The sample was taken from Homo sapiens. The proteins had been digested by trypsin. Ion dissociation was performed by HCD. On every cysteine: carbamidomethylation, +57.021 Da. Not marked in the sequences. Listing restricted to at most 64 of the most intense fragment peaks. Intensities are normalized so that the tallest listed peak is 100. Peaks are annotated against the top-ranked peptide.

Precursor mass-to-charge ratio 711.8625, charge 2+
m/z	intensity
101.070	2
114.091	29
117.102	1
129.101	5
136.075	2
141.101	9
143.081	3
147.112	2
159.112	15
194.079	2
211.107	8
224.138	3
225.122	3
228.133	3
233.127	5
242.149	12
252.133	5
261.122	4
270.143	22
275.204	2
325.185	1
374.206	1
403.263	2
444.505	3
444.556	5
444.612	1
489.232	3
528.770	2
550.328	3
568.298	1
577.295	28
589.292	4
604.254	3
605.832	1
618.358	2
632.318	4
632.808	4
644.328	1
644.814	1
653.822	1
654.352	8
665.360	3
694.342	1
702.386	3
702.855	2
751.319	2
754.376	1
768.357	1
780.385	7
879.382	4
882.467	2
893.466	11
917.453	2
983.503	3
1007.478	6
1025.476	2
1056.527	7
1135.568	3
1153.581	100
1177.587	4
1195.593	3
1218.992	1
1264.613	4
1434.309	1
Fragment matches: 101.07 = imm. Q, 114.09 = a(1), 129.10 = y(1)-H2O, 136.08 = imm. Y, 147.11 = y(1), 233.13 = int PY-CO, 242.15 = a(2), 252.13 = b(2)-H2O, 261.12 = int PY, 270.14 = b(2), 275.20 = y(2), 374.21 = int PYL, 403.26 = y(3), 489.23 = int PYLD, 528.77 = y(8)^2, 550.33 = y(4), 577.30 = y(9)^2, 604.25 = int PYLDD, 632.32 = y(10)-H2O^2, 632.81 = y(10)-NH3^2, 665.36 = y(5), 702.86 = parent-H2O^2, 780.39 = y(6), 893.47 = y(7), 1056.53 = y(8), 1135.57 = y(9)-H2O, 1153.58 = y(9), 1264.61 = y(10)-NH3
Match: [Acetyl]-VQPYLDDFQKK
Conf.: 99%
Chemical formula: C66H99N15O20
Calculated monoisotopic mass: 1421.7191 Da
Explained intensity: 71%
Species: Homo sapiens
Neutral mass: 1421.710 Da